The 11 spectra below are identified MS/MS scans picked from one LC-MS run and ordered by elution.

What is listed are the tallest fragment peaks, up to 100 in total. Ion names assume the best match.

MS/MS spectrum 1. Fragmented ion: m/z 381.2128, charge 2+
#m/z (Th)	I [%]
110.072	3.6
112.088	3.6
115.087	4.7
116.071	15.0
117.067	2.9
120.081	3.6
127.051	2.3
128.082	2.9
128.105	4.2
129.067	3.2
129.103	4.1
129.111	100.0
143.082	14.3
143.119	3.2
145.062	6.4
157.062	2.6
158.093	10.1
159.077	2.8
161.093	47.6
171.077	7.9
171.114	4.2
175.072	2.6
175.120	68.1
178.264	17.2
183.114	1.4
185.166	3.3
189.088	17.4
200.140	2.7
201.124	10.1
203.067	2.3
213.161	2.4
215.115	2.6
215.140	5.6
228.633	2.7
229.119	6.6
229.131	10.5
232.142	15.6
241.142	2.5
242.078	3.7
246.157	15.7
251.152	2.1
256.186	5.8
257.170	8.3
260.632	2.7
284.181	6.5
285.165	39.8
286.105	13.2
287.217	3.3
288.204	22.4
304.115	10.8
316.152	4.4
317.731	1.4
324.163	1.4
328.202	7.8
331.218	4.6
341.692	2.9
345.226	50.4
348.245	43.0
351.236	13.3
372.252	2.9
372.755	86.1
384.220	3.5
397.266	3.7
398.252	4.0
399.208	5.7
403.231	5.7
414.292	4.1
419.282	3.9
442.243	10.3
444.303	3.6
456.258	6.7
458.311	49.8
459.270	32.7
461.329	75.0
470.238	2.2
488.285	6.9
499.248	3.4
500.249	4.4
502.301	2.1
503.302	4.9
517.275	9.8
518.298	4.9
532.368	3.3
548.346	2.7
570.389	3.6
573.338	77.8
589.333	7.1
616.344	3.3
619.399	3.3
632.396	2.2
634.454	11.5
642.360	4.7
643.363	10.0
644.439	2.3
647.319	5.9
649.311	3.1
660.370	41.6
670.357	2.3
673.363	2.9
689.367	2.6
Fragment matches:
175.120 y1
246.157 y2
345.226 y3
458.311 y4
573.338 y5
660.370 y6
189.088 b2
304.115 b3
158.093 y1-NH3
229.131 y2-NH3
328.202 y3-NH3
642.360 y6-H2O
171.077 b2-H2O
286.105 b3-H2O
161.093 a2
316.152 internal-SDI
112.088 Imm-R-NH3
Peptide candidates: {"TSDIVAR": 0.99}
Matched intensity: 36%; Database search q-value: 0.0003; Neutral mass: 760.411 Da

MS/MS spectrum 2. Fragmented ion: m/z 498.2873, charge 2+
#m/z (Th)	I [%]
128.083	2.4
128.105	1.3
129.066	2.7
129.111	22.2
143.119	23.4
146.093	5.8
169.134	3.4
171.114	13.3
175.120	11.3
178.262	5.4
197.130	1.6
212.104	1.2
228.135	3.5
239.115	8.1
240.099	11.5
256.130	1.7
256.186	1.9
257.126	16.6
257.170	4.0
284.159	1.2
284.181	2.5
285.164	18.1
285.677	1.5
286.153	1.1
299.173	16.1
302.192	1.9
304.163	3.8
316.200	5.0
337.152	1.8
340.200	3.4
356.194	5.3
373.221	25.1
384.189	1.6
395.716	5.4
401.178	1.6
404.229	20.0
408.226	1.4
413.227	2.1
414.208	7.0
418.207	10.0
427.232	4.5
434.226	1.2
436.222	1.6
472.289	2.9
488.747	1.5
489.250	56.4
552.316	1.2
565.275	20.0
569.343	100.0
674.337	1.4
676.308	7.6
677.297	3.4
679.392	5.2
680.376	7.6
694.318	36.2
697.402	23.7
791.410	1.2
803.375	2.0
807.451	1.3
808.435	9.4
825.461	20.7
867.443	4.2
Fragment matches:
175.120 y1
373.221 y3
472.289 y4
569.343 y5
697.402 y6
825.461 y7
171.114 b2
299.173 b3
427.232 b4
356.194 y3-NH3
228.135 y4-NH3²⁺
552.316 y5-NH3
679.392 y6-H2O
680.376 y6-NH3
340.200 y6-H2O²⁺
807.451 y7-H2O
808.435 y7-NH3
404.229 y7-H2O²⁺
143.119 a2
169.134 internal-PV-CO
197.130 internal-PV
257.126 internal-QQ
Peptide candidates: {"AVQQPVPTR": 0.99}
Matched intensity: 54%; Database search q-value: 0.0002; Neutral mass: 994.560 Da

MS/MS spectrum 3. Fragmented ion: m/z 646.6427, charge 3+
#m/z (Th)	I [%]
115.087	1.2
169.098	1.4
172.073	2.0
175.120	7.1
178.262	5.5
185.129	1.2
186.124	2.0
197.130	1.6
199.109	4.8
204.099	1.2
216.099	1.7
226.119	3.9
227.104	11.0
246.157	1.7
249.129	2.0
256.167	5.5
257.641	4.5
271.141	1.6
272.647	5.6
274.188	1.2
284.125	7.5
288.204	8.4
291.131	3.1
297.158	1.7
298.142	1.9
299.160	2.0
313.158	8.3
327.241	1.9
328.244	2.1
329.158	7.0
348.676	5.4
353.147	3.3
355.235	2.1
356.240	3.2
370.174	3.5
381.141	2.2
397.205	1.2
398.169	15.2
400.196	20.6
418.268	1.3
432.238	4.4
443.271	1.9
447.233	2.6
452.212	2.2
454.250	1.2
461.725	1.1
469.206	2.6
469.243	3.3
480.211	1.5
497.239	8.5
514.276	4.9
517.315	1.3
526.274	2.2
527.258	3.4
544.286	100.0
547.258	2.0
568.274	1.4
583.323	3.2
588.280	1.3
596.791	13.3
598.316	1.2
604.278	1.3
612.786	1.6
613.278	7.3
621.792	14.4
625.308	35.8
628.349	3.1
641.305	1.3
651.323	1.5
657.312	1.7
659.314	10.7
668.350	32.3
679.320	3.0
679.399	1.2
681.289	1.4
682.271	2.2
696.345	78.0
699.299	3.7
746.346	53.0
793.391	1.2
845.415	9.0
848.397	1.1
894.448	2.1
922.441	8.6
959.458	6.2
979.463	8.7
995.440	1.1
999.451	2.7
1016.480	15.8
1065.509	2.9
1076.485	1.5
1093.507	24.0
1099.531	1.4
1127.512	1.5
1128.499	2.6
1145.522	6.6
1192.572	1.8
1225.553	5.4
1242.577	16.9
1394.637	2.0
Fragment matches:
175.120 y1
246.157 y2
447.233 y4
544.286 y5
272.647 y5²⁺
659.314 y6
746.346 y7
845.415 y8
959.458 y9
1016.480 y10
1145.522 y11
1242.577 y12
621.792 y12²⁺
657.312 y13²⁺
329.158 b3
400.196 b4
249.129 b5²⁺
625.308 b6
313.158 b6²⁺
696.345 b7
348.676 b7²⁺
793.391 b8
397.205 b8²⁺
922.441 b9
461.725 b9²⁺
979.463 b10
1093.507 b11
547.258 b11²⁺
1192.572 b12
596.791 b12²⁺
1394.637 b14
526.274 y5-H2O
527.258 y5-NH3
641.305 y6-H2O
999.451 y10-NH3
1127.512 y11-H2O
1128.499 y11-NH3
1225.553 y12-NH3
612.786 y12-H2O²⁺
613.278 y12-NH3²⁺
679.320 b7-NH3
1076.485 b11-NH3
588.280 b12-NH3²⁺
668.350 a7
894.448 a9
1065.509 a11
169.098 internal-AP
172.073 internal-GN
199.109 internal-PE-CO
226.119 internal-PQ
227.104 internal-PE
271.141 internal-GNV
284.125 internal-DAP
297.158 internal-APQ
298.142 internal-APE
370.174 internal-PSNA
398.169 internal-PEGN
497.239 internal-PEGNV
Peptide candidates: {"RGDAPQAPEGNVSDPSNAR": 0.99}
Matched intensity: 86%; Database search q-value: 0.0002; Neutral mass: 1936.906 Da

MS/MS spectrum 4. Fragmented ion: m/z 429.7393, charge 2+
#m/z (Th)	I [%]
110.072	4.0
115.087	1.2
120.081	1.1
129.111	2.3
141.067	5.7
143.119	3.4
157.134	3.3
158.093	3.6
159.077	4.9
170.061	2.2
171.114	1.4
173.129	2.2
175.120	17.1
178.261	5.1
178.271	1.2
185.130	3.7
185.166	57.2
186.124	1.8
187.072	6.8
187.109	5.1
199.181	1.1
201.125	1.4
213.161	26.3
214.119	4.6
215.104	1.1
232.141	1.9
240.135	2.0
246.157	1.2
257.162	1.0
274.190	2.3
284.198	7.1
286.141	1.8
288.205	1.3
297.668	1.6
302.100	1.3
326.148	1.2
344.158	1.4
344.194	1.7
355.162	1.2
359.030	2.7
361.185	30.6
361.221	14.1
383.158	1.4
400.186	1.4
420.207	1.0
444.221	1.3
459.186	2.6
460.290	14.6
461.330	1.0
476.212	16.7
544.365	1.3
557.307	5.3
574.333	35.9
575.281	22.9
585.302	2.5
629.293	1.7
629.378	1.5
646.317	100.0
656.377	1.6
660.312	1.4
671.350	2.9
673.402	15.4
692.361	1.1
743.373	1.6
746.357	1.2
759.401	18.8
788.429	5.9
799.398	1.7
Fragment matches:
175.120 y1
361.185 y3
476.212 y4
575.281 y5
646.317 y6
759.401 y7
213.161 b2
284.198 b3
158.093 y1-NH3
344.158 y3-NH3
459.186 y4-NH3
629.293 y6-NH3
185.166 a2
143.119 internal-AV-CO
157.134 internal-LA-CO
171.114 internal-AV
185.130 internal-LA
187.109 internal-VD-CO
215.104 internal-VD
302.100 internal-DGE
Peptide candidates: {"VLAVDGER": 0.99}
Matched intensity: 64%; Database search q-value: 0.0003; Neutral mass: 857.464 Da
Probably mixed in: ADVNVSVR, charge 2, m/z 430.24; its peaks: b2 187.072, y2 274.190, b3 286.141, y3 361.221, b4 400.186, y4 460.290, y5 574.333, y6 673.402, y7 788.429

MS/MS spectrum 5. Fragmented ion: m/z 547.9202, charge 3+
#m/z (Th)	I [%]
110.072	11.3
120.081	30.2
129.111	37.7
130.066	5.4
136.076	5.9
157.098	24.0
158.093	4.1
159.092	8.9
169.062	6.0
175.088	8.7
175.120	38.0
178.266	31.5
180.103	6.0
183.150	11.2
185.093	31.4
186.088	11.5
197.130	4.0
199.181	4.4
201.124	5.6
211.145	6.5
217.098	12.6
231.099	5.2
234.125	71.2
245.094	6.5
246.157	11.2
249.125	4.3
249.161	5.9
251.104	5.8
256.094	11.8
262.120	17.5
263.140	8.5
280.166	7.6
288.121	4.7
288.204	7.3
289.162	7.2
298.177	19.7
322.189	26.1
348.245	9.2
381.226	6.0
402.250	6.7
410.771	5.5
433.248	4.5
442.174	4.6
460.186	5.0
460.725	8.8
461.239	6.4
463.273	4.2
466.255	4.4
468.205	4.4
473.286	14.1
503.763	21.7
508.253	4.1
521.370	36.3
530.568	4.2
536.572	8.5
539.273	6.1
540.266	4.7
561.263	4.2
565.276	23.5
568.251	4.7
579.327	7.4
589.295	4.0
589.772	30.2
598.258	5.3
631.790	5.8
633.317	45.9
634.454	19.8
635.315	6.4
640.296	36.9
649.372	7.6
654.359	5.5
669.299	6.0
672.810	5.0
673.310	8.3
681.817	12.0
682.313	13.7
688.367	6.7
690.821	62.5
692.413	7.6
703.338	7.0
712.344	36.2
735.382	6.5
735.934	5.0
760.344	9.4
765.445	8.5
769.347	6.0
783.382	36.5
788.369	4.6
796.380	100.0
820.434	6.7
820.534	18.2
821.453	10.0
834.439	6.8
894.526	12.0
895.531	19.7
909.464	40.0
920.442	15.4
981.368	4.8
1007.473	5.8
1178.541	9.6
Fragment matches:
175.120 y1
322.189 y2
508.253 y4
565.276 y5
712.344 y6
783.382 y7
920.442 y8
460.725 y8²⁺
1007.473 y9
561.263 y10²⁺
1178.541 y11
589.772 y11²⁺
640.296 y12²⁺
690.821 y13²⁺
262.120 b2
158.093 y1-NH3
631.790 y12-NH3²⁺
681.817 y13-H2O²⁺
682.313 y13-NH3²⁺
245.094 b2-NH3
234.125 a2
110.072 Imm-H
120.081 Imm-F
Peptide candidates: {"NFTTGNSHAFGGEFR": 0.99}
Matched intensity: 37%; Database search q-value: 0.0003; Neutral mass: 1640.739 Da

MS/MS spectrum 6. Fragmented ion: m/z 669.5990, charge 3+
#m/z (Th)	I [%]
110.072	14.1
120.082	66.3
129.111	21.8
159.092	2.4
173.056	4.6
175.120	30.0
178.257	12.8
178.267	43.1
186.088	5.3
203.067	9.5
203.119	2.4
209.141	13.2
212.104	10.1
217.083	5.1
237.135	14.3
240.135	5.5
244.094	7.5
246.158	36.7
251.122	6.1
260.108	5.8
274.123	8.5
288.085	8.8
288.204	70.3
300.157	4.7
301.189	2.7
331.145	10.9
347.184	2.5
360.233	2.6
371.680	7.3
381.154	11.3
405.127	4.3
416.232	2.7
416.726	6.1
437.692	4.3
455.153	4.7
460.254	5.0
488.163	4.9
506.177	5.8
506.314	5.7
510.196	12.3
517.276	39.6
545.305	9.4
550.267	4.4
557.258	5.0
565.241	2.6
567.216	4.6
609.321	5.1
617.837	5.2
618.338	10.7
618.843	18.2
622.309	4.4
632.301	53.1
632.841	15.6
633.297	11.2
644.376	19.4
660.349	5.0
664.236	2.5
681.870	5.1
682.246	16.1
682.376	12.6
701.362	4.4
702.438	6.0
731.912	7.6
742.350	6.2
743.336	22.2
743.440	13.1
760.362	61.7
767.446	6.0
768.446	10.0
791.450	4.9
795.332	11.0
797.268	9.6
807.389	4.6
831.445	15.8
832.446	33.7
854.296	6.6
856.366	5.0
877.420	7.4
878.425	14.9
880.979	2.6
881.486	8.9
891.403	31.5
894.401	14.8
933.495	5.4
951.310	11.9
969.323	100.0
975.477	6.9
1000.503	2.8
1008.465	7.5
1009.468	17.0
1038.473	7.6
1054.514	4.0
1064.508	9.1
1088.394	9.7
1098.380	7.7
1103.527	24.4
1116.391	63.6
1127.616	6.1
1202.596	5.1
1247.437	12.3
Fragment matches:
175.120 y1
288.204 y2
460.254 y4
517.276 y5
632.301 y6
760.362 y7
891.403 y8
1038.473 y9
381.154 b4
510.196 b5
567.216 b6
682.246 b7
797.268 b8
854.296 b9
969.323 b10
1116.391 b11
1247.437 b12
742.350 y7-H2O
743.336 y7-NH3
371.680 y7-H2O²⁺
437.692 y8-NH3²⁺
664.236 b7-H2O
951.310 b10-H2O
1098.380 b11-H2O
1088.394 a11
173.056 internal-GD
244.094 internal-QD
260.108 internal-MQ
288.085 internal-GDD
110.072 Imm-H
120.082 Imm-F
Peptide candidates: {"HGADEGDDGDFMQDGGDIR": 0.99}
Matched intensity: 52%; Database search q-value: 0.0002; Neutral mass: 2005.775 Da

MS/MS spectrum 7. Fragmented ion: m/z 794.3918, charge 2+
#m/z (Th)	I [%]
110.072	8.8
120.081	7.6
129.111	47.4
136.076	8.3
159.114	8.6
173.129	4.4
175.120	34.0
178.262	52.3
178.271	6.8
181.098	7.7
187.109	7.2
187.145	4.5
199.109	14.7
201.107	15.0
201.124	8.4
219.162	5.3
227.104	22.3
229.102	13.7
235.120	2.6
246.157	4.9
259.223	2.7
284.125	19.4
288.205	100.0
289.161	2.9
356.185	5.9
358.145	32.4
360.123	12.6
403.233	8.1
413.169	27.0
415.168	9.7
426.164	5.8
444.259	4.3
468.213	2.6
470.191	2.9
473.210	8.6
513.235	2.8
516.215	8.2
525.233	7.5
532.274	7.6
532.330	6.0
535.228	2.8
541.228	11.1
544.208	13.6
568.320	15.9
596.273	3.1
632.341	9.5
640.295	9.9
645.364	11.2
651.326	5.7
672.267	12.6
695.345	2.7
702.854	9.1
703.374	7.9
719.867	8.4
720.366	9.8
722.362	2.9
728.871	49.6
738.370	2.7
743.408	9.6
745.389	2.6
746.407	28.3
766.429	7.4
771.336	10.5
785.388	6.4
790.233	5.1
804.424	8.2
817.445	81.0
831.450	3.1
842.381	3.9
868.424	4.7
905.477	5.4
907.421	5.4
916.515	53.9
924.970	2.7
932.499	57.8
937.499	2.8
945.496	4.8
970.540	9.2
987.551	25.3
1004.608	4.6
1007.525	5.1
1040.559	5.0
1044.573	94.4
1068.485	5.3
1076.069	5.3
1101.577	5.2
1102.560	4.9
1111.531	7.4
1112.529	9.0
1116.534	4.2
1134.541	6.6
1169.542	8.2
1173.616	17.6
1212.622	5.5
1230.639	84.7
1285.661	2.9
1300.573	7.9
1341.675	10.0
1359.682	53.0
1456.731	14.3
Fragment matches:
175.120 y1
288.205 y2
403.233 y3
532.274 y4
645.364 y5
746.407 y6
817.445 y7
916.515 y8
987.551 y9
1044.573 y10
1173.616 y11
1230.639 y12
1359.682 y13
1456.731 y14
728.871 y14²⁺
229.102 b2
358.145 b3
415.168 b4
544.208 b5
672.267 b7
771.336 b8
842.381 b9
1300.573 b13
1212.622 y12-H2O
1341.675 y13-H2O
719.867 y14-H2O²⁺
201.107 a2
516.215 a5
785.388 precursor-H2O²⁺
199.109 internal-PE-CO
227.104 internal-PE
284.125 internal-PEG
413.169 internal-PEGE
470.191 internal-PEGEG
541.228 internal-PEGEGA
720.366 y14-H2O²⁺ iso1
Peptide candidates: {"MPEGEGAVATLEDIR": 0.99}
Matched intensity: 64%; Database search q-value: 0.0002; Neutral mass: 1586.769 Da

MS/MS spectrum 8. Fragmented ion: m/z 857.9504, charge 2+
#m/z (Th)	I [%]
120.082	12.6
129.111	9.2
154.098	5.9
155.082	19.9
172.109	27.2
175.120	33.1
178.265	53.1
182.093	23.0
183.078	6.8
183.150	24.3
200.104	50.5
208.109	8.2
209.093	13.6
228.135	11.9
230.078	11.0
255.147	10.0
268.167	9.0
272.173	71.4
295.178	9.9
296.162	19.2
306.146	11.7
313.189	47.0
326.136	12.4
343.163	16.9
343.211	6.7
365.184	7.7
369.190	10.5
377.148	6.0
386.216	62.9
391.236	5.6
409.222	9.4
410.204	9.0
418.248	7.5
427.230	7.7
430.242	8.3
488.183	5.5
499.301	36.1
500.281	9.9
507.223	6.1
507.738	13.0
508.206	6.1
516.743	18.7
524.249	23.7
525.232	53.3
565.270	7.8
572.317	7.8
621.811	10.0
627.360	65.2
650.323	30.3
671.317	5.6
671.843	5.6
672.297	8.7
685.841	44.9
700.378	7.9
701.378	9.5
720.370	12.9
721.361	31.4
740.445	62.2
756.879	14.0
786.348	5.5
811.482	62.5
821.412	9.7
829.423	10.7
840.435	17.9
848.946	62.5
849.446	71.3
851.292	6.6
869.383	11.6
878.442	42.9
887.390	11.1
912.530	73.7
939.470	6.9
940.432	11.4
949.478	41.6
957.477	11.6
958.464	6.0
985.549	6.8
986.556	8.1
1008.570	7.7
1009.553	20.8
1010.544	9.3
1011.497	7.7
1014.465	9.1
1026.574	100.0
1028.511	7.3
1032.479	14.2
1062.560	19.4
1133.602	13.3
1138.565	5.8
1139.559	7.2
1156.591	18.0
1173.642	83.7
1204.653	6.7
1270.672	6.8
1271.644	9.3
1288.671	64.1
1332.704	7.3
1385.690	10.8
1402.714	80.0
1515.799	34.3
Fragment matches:
175.120 y1
272.173 y2
386.216 y3
499.301 y4
627.360 y5
740.445 y6
811.482 y7
912.530 y8
1026.574 y9
1173.642 y10
1288.671 y11
1402.714 y12
1515.799 y13
200.104 b2
313.189 b3
427.230 b4
255.147 y2-NH3
369.190 y3-NH3
1008.570 y9-H2O
1009.553 y9-NH3
1271.644 y11-NH3
1385.690 y12-NH3
182.093 b2-H2O
183.078 b2-NH3
295.178 b3-H2O
296.162 b3-NH3
409.222 b4-H2O
410.204 b4-NH3
524.249 b5-H2O
525.232 b5-NH3
671.317 b6-H2O
672.297 b6-NH3
786.348 b7-NH3
887.390 b8-NH3
172.109 a2
848.946 precursor-H2O²⁺
228.135 internal-LN
230.078 internal-ND
343.163 internal-LND
377.148 internal-NDF
120.082 Imm-F
849.446 precursor-H2O²⁺ iso1
Peptide candidates: {"QALNDFNTALQINPR": 0.99}
Matched intensity: 65%; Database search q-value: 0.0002; Neutral mass: 1713.886 Da

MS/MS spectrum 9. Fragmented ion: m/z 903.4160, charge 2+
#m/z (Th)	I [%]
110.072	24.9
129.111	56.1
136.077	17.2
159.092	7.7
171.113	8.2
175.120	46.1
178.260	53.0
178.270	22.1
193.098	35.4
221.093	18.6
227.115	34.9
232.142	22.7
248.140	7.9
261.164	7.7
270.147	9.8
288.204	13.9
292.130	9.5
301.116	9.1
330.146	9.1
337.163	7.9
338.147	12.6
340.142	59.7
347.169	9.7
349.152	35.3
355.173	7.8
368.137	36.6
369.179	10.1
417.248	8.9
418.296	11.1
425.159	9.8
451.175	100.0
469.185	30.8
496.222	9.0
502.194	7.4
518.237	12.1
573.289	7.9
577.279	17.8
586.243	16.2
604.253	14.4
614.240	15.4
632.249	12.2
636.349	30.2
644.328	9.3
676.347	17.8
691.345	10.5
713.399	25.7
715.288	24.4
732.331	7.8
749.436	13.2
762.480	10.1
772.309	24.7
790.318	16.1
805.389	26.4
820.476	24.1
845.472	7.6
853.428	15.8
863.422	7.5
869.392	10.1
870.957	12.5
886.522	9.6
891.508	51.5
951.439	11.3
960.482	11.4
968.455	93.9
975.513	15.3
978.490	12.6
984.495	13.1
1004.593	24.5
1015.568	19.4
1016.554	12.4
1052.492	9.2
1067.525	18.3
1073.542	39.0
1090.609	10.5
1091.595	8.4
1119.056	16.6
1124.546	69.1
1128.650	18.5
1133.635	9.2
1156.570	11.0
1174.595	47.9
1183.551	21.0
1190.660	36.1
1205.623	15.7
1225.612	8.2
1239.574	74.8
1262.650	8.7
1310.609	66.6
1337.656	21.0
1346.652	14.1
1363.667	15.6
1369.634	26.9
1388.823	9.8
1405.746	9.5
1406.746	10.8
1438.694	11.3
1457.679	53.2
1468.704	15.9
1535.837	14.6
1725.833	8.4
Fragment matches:
175.120 y1
288.204 y2
417.248 y3
577.279 y4
676.347 y5
805.389 y6
968.455 y7
1067.525 y8
1124.546 y9
1239.574 y10
1310.609 y11
1457.679 y12
221.093 b2
349.152 b3
496.222 b4
193.098 a2
136.077 Imm-Y
Peptide candidates: {"GYQFADGVYEVC(cam)EIR": 0.99}
Matched intensity: 29%; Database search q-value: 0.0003; Neutral mass: 1804.817 Da

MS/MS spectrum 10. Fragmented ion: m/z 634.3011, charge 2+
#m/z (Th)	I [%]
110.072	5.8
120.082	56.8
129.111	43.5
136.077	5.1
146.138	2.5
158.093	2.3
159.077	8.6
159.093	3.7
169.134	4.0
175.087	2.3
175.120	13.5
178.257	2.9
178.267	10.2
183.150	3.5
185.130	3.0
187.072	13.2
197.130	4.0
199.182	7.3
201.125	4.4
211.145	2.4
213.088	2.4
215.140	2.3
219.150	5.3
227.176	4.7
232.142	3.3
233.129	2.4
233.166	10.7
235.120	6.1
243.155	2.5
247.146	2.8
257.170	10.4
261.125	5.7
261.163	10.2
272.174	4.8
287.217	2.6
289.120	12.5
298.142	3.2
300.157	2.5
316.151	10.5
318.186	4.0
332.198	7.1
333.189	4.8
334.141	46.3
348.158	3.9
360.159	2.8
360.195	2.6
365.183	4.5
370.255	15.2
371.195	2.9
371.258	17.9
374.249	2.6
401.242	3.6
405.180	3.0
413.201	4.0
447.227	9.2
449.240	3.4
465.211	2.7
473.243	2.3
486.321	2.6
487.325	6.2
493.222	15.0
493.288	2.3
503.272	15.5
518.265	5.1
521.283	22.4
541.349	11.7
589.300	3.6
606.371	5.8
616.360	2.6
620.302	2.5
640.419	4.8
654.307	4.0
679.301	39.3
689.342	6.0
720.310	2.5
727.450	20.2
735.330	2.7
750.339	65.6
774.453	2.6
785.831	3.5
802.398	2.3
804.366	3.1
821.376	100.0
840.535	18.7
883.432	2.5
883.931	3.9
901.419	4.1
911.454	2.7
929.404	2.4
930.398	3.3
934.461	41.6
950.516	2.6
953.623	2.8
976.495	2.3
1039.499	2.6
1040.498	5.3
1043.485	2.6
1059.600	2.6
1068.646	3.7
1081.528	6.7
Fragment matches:
175.120 y1
232.142 y2
333.189 y3
493.222 y4
679.301 y5
750.339 y6
821.376 y7
934.461 y8
1081.528 y9
187.072 b2
334.141 b3
447.227 b4
518.265 b5
589.300 b6
158.093 y1-NH3
159.077 a2
185.130 internal-LA
233.166 internal-FL-CO
261.163 internal-FL
332.198 internal-AFL
120.082 Imm-F
159.093 Imm-W
Peptide candidates: {"DAFLAAWC(cam)TGR": 0.99}
Matched intensity: 52%; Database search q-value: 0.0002; Neutral mass: 1266.588 Da

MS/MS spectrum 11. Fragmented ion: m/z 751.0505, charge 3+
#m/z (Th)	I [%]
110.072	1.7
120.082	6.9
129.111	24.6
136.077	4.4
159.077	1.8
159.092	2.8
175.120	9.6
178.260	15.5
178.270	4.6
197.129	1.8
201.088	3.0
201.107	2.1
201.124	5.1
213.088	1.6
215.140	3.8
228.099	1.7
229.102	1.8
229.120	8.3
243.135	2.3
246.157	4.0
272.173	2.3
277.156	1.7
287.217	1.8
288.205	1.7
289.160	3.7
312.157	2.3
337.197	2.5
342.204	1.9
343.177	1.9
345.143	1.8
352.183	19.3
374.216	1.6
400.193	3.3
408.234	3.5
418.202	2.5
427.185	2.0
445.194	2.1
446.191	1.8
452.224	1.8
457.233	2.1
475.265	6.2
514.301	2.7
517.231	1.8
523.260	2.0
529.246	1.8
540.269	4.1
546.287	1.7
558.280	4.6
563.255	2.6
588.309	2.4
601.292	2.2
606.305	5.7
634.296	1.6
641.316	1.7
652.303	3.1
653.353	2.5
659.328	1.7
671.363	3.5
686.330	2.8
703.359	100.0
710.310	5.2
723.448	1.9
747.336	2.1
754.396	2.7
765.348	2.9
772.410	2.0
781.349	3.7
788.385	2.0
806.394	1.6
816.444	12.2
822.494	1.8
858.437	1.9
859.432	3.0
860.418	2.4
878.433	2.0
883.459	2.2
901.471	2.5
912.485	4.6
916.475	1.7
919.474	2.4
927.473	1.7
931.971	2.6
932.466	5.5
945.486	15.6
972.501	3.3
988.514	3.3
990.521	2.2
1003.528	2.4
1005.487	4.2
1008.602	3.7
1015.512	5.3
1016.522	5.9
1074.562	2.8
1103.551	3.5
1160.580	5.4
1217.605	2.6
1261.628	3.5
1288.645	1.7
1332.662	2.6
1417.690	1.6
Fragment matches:
175.120 y1
246.157 y2
374.216 y3
475.265 y4
606.305 y5
703.359 y6
352.183 y6²⁺
816.444 y7
945.486 y8
1016.522 y9
1103.551 y10
1160.580 y11
1261.628 y12
1332.662 y13
229.120 b2
342.204 b3
457.233 b4
558.280 b5
671.363 b6
772.410 b7
919.474 b8
990.521 b9
686.330 y6-NH3
343.177 y6-H2O²⁺
927.473 y8-H2O
540.269 b5-H2O
653.353 b6-H2O
754.396 b7-H2O
901.471 b8-H2O
972.501 b9-H2O
1217.605 b12-H2O
1288.645 b13-H2O
1417.690 b14-H2O
201.124 a2
159.077 internal-TG
197.129 internal-TI-H2O
201.088 internal-AE
201.107 internal-PM-CO
215.140 internal-TI
229.102 internal-PM
243.135 internal-EI
345.143 internal-GSAE
445.194 internal-DLDT
529.246 internal-PMTQA
120.082 Imm-F
Peptide candidates: {"IDLDTITFATGSAEIPMTQAR": 0.99}
Matched intensity: 61%; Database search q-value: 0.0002; Neutral mass: 2250.130 Da

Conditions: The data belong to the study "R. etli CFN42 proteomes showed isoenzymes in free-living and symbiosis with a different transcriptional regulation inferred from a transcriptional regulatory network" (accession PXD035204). Species: Rhizobium etli CFN 42. Conditions of this sample: strain: CFN42; material: bacteroids from root nodules; setting: symbiosis with Phaseolus vulgaris; time: 18 days post-inoculation. Proteolytic enzyme: trypsin. Fragmentation was carried out by HCD, with LTQ as the instrument.